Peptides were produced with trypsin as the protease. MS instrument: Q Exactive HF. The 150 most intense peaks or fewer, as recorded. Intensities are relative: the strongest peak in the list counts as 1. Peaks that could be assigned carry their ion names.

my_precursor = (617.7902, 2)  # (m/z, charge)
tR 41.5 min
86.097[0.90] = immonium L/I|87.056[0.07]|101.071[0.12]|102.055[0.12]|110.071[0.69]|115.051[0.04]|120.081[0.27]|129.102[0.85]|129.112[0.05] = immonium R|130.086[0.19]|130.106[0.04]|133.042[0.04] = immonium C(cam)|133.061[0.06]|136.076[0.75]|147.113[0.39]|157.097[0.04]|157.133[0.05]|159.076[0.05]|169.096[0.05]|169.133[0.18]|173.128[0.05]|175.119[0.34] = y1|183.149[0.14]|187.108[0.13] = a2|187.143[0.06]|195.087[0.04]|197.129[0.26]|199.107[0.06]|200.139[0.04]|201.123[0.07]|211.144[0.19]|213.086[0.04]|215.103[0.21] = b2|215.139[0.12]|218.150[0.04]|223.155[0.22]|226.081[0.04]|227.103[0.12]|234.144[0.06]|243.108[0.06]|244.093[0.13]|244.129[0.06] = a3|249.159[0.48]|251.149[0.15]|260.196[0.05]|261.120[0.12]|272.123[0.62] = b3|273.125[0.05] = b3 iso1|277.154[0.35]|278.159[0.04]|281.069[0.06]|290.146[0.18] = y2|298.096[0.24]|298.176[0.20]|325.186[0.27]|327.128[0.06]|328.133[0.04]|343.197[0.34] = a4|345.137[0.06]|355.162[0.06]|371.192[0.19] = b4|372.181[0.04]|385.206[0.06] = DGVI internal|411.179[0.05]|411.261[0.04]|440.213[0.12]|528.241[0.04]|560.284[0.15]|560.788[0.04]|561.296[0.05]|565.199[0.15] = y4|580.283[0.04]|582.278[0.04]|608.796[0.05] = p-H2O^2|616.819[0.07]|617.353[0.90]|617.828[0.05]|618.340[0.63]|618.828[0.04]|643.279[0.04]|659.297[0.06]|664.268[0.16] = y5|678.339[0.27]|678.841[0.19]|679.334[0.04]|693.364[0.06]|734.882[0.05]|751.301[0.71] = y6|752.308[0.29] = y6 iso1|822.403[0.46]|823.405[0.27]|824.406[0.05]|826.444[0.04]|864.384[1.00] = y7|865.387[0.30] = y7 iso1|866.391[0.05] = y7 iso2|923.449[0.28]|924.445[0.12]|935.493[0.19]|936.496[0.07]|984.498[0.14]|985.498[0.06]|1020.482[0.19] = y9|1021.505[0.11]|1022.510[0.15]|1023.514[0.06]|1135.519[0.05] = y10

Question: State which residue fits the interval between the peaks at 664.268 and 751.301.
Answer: A residue mass of 87.032, that of serine (S), matches the observed gap of 87.033.

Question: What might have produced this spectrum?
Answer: VDGVISVC[Carbamidomethyl]DDR
Chance of being right: 99%
Likely co-fragmented peptide: IPVTPSESFQK (2+), giving 147.113 y1, 211.144 b2, 411.261 b4, 822.403 y7, 923.449 y8, 1022.510 y9